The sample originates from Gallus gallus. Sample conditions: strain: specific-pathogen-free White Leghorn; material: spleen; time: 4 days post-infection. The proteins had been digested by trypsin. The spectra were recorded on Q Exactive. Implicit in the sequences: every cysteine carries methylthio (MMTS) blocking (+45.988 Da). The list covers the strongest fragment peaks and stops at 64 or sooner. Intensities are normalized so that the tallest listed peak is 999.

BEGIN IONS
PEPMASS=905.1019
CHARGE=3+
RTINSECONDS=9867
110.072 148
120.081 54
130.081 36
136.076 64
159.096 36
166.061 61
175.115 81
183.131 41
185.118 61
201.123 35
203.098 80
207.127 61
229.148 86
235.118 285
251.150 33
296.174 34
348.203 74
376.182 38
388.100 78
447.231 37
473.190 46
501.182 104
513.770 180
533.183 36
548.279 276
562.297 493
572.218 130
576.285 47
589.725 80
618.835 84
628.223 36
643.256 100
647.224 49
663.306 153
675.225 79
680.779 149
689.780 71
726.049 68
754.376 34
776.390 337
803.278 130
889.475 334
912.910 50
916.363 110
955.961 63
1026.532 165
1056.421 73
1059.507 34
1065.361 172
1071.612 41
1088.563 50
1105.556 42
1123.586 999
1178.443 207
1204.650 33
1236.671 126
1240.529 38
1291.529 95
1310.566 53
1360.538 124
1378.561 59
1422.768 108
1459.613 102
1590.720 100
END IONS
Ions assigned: 447.231 y(5), 548.279 y(6), 663.306 y(7), 776.390 y(8), 889.475 y(9), 1026.532 y(10), 513.770 y(10)^2, 1123.586 y(11), 562.297 y(11)^2, 1236.671 y(12), 618.835 y(12)^2, 1422.768 y(14), 1088.563 y(20)^2, 675.225 b(6), 803.278 b(7), 916.363 b(8), 1065.361 b(9), 533.183 b(9)^2, 1178.443 b(10), 589.725 b(10)^2, 1291.529 b(11), 1378.561 b(12), 689.780 b(12)^2, 1590.720 b(14), 912.910 b(16)^2, 1360.538 b(12)-18, 680.779 b(12)-18^2, 1459.613 b(13)-18, 647.224 a(6), 201.123 IS internal, 235.118 PH internal, 251.150 HI internal, 348.203 LPH internal, 110.072 imm. H
ID: TTCDAHQLCIISVLPHILDTGASGR
Assignment confidence: very high, 99%
Other contenders: none close
Theoretical neutral mass: 2712.2856 Da
Intensity explained: 76%
Protein's organism: Gallus gallus
Observed mass: 2712.284 Da